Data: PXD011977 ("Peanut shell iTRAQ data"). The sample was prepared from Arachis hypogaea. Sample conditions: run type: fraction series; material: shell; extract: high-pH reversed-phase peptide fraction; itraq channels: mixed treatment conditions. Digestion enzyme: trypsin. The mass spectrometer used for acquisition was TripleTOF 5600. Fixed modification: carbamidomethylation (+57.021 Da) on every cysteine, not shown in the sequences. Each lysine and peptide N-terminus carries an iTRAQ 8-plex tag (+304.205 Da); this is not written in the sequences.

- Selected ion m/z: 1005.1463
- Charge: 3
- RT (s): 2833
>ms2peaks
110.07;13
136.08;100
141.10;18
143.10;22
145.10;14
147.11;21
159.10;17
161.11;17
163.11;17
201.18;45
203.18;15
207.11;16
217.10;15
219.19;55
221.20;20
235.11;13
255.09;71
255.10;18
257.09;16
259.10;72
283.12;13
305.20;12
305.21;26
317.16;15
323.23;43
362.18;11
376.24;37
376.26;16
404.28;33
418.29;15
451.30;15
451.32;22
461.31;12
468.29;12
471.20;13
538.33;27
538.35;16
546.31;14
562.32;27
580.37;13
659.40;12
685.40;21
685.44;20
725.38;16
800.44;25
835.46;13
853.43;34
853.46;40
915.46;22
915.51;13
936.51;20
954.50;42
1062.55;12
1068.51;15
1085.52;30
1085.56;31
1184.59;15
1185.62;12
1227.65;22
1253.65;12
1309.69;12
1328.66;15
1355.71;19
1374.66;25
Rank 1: AWYQTMVSDSDYAEFDN[Deamidated]FSK
Est. probability: 0.95
Other contenders: none found
Modified residues: deamidation on N17 | Elemental formula: C122[13C]14H193N29[15N]2O44S | Monoisotopic mass: 3012.3949 Da | Error: +7.4 ppm | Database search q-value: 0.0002
Labelled peaks: 136.08 = Imm-Y, 954.50 = b5, 853.46 = b4, 1085.52 = b6, 562.32 = b2, 800.44 = y4, 451.32 = y1, 915.46 = y5, 538.35 = y2, 725.38 = b3, 1184.59 = b7, 1068.51 = b6-NH3, 1253.65 = b8-H2O, 1062.55 = y6